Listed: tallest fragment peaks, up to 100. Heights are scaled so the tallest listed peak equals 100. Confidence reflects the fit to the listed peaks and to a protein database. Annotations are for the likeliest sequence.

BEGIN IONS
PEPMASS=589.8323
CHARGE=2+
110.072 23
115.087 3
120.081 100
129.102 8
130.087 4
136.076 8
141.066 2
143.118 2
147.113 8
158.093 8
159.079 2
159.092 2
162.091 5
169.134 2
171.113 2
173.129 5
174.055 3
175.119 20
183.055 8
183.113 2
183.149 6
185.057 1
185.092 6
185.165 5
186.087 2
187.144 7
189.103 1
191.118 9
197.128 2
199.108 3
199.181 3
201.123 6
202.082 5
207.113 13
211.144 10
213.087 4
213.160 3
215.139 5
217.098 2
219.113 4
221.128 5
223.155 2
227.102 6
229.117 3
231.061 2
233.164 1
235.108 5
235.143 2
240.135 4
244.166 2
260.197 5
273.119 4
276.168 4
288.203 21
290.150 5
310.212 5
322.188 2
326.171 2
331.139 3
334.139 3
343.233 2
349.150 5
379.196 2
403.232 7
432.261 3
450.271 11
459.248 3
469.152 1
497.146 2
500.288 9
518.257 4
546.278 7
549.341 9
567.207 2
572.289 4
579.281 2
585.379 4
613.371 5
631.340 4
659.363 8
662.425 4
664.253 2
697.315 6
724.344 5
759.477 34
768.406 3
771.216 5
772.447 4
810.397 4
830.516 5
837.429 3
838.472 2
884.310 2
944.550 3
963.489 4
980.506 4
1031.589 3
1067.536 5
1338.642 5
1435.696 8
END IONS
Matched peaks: {"immonium F": 120.081, "y1-H2O": 129.102, "y1-NH3": 130.087, "y1": 147.113, "immonium W": 159.092, "a2": 207.113, "b2-H2O": 217.098, "b2": 235.108, "y2": 260.197, "internal SNA": 273.119, "internal PLV": 310.212, "b3-H2O": 331.139, "b3": 349.150, "internal LVW(+3.99)": 403.232, "y3-H2O": 432.261, "y3": 450.271, "internal PLVW(+3.99)": 500.288, "y4": 549.341, "internal PLVW(+3.99)L": 613.371, "y5": 662.425, "y6": 759.477, "y7": 830.516, "y8": 944.550, "y9": 1031.589}
Assignment: FSNAPLVW(+3.99)LK
Reliability: 90%
Error: +0.4 ppm; Bond coverage: 9 of 9

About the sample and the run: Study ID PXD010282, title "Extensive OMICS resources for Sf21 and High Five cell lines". The study's record names Spodoptera frugiperda and Trichoplusia ni. Experimental condition: strain: Sf21; material: cells; extract: tryptic peptides, high pH reversed-phase prefractionated; method: MaxQuant Andromeda peak list, HCD FTMS. Enzymatic digestion was performed using trypsin. Peaks come from MaxQuant's processed lists, in which most multiply charged fragments are given as 1+.